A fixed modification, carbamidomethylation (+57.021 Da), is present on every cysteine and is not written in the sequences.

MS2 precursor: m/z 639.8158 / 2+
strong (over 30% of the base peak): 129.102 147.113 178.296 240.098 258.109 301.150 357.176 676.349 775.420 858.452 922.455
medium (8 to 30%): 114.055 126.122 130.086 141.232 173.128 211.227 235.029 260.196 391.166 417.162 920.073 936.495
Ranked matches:
- [Acetyl]-ASGVM[Oxidation]VSDDVIK	99%
Precursor error: -0.2 ppm
Explained intensity: 71%
Bond coverage: 7 of 11
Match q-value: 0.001
Peaks accounted for: b1 114.055, y1-H2O 129.102, y1-NH3 130.086, y1 147.113, b3-H2O 240.098, b3 258.109, y2 260.196, b4 357.176, int SGVM[Oxidation] 391.166, int VSDD 417.162, y6 676.349, y7 775.420, y8-CH4SO 858.452, y8 922.455

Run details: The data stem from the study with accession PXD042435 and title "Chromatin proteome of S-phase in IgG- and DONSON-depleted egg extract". Derived from Xenopus laevis. Recorded for this sample: material: egg extract replicating chromatin; fraction: band 10. The proteins were cleaved with trypsin. The peptides were measured on Orbitrap Fusion Lumos.